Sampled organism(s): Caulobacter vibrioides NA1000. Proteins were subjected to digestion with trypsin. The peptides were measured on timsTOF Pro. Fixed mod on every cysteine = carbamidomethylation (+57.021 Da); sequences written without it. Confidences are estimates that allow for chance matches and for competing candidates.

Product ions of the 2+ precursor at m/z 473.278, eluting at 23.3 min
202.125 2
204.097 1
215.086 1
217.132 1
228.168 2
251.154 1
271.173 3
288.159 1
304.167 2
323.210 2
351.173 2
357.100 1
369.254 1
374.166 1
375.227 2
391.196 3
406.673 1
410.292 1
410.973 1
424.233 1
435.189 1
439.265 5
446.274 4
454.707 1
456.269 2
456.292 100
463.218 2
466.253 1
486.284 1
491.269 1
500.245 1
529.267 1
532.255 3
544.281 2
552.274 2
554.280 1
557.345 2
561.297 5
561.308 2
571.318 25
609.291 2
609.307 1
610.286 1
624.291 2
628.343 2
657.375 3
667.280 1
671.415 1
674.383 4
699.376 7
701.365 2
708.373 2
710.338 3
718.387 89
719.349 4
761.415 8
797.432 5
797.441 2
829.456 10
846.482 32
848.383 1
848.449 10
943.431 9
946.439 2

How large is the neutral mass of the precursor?
By the relation M = (m/z − 1.00728) × 2, M is 944.541 Da.

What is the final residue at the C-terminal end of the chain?
Arginine, i.e. R.

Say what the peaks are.
456.29 -> y4, 718.39 -> y6, 846.48 -> y7, 571.32 -> y5, 829.46 -> y7-NH3, 439.27 -> y4-NH3, 271.17 -> y2-NH3, 391.20 -> KFD internal, 228.17 -> b2, 701.37 -> y6-NH3

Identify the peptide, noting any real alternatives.
VKFDPAIR
Assignment confidence: 99%
Apparently also in the isolation window: VSSLDASLR, charge 2, m/z 474.26; its peaks: 446.27 -> y4, 561.30 -> y5, 674.38 -> y6, 761.42 -> y7, 848.45 -> y8